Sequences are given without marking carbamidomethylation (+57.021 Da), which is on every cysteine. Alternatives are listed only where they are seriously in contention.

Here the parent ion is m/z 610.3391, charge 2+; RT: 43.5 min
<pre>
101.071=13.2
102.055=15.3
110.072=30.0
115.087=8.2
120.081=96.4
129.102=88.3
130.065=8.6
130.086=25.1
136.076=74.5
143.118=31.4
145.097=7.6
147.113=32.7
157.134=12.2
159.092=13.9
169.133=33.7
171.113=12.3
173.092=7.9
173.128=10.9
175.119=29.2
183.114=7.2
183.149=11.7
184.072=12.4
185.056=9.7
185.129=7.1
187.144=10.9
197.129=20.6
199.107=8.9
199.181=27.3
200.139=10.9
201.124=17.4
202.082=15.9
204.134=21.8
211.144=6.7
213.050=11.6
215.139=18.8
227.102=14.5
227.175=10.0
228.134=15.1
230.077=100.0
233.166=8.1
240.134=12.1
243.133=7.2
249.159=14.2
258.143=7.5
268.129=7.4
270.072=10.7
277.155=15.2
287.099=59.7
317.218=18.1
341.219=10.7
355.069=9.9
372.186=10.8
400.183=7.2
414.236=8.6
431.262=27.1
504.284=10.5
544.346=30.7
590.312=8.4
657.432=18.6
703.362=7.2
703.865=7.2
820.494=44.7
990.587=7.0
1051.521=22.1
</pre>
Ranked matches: {"NDGIYIINLGK": "near certain"}
Modifications: none; Matched intensity: 48%; Observed mass: 1218.664 Da; Order not shown by the fragments: N1-D2
Peak assignments: y1 +K 147.11, y2 +G 204.13, y3 +L 317.22, y4 +N 431.26, y5 +I 544.35, y6 +I 657.43, y7 +Y 820.49, b2 +ND 230.08, b3 +G 287.10, b4 +I 400.18, y1-H2O 129.10, y1-NH3 130.09, y4-NH3 414.24, b2-NH3 213.05, b3-NH3 270.07, a2 202.08, a4 372.19, int(IIN) 341.22, int(YIIN) 504.28, imm Y 136.08

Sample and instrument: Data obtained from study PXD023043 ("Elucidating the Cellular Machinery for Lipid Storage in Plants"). Species: Nicotiana benthamiana. Conditions of this sample: material: leaf GFP affinity capture eluate; extract: GFP-Trap pull-down, in-gel trypsin digest. The protease used was trypsin. Acquired on Q Exactive.